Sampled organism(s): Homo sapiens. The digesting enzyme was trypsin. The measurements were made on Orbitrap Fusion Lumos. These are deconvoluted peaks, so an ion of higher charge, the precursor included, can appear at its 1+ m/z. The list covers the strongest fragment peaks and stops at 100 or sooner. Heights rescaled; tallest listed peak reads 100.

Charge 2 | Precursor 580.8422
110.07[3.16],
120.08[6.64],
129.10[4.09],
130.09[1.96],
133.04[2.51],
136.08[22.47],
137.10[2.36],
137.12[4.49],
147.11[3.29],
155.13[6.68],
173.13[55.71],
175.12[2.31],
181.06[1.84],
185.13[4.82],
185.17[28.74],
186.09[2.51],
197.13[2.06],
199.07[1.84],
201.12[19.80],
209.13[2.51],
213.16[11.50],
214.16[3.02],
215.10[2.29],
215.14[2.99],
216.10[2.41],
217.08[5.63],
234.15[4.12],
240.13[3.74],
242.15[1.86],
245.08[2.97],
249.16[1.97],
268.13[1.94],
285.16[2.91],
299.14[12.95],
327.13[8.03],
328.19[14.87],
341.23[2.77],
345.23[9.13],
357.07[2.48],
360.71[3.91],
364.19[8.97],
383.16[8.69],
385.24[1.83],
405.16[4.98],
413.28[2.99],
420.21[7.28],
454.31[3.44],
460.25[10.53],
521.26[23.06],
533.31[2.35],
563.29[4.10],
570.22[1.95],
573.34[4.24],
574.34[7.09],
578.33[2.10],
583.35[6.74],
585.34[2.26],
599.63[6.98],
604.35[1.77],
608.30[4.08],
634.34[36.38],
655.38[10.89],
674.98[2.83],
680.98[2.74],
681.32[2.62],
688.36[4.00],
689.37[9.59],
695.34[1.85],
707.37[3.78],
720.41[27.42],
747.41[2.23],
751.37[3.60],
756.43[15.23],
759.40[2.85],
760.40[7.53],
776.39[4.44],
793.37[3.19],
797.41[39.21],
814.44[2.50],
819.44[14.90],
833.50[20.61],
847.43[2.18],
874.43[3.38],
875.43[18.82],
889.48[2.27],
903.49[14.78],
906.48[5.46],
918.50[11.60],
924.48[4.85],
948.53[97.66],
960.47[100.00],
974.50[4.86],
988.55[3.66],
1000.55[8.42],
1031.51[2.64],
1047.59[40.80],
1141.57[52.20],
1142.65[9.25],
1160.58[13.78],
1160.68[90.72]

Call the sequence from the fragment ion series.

The neutral mass of the precursor (m/z 580.8422, 2+) is 1159.670 Da.

From the C-terminus, the y series, with water plus one proton (19.018) as its origin:
y1 155.13: +136.11 = K(+8.01)
y3 341.23: +186.10 = a gap that may be S + V (this step gives no order)
y4 454.31: +113.08 = L/I
y5 583.35: +129.04 = E
y6 720.41: +137.06 = H
y7 833.50: +113.09 = L/I
y8 948.53: +115.03 = D
y9 1047.59: +99.06 = V
Step from the final y ion to the whole peptide (MH+): 113.09 = L/I

b series (read from the N-terminus; start 1.007, a proton):
b2 213.16: +212.15 = a gap that may be L/I + V (this step gives no order)
b3 328.19: +115.03 = D
b5 578.33: +250.14 = a gap that may be H + L/I (this step gives no order)
b6 707.37: +129.04 = E

Result: LVDLHEL(186.10 Da)K[Label:13C(6)15N(2)], incomplete where a mass is shown. I and L are not distinguished.

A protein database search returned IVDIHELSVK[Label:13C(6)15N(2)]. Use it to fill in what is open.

- SV: calculated 186.100, observed 186.10
Whole peptide: calculated 1159.669 Da, measured 1159.670.

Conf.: 0.99
Peaks accounted for:
110.07	imm H
137.12	y1-H2O
155.13	y1
185.17	a2
213.16	b2
328.19	b3
341.23	y3
360.71	y6 2+
454.31	y4
578.33	b5
583.35	y5
689.37	b6-H2O
707.37	b6
720.41	y6
833.50	y7
889.48	b8-H2O
948.53	y8
988.55	b9-H2O
1047.59	y9
1160.68	precursor